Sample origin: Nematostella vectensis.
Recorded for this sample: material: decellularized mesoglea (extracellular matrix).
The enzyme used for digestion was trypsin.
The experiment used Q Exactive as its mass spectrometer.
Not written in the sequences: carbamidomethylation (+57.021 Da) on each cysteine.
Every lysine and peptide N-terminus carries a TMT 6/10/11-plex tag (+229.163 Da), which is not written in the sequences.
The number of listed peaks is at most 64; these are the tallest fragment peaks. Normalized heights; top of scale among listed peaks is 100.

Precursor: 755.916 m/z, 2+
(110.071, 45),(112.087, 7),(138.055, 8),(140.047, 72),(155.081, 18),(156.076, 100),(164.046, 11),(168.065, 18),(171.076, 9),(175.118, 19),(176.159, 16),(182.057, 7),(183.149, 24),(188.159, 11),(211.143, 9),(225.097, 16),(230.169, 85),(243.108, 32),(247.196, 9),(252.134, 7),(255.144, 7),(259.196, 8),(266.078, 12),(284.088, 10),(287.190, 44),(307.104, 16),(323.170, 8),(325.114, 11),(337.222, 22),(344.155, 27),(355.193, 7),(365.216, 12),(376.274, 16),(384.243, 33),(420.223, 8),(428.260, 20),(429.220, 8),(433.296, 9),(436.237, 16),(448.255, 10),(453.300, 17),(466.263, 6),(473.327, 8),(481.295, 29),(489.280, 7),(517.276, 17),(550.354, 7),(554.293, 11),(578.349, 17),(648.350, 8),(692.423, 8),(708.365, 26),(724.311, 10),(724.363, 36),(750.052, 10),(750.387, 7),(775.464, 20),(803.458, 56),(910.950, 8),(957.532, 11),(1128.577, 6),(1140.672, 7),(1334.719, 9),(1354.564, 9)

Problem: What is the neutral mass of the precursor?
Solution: The expression (m/z − 1.00728) × 2 evaluates to 1509.817 Da.

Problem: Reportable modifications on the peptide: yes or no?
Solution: None.

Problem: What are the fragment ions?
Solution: {"156.076": "y1", "243.108": "y2", "344.155": "y3", "554.293": "y5", "708.365": "y7", "287.190": "b1", "384.243": "b2", "481.295": "b3", "578.349": "b4", "803.458": "b6", "957.532": "b8", "225.097": "y2-H2O", "259.196": "a1", "453.300": "a3", "550.354": "a4", "775.464": "a6", "155.081": "internal-PG", "183.149": "internal-PI-CO", "211.143": "internal-PI", "252.134": "internal-PGP", "323.170": "internal-PPQ", "365.216": "internal-PGPI", "420.223": "internal-PPPQ", "466.263": "internal-PGPIT", "517.276": "internal-PPPPQ", "110.071": "imm. H", "230.169": "intact tag"}

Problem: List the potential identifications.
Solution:
  GPPPPQPGPITSH | secure, 99%

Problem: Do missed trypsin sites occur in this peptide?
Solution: Missed cleavages: none.

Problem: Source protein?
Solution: K Homology domain-containing protein (NEMVEDRAFT_v1g236828, A7S1C6), residues 237 to 249.

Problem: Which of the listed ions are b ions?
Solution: b1, b2, b3, b4, b6 and b8.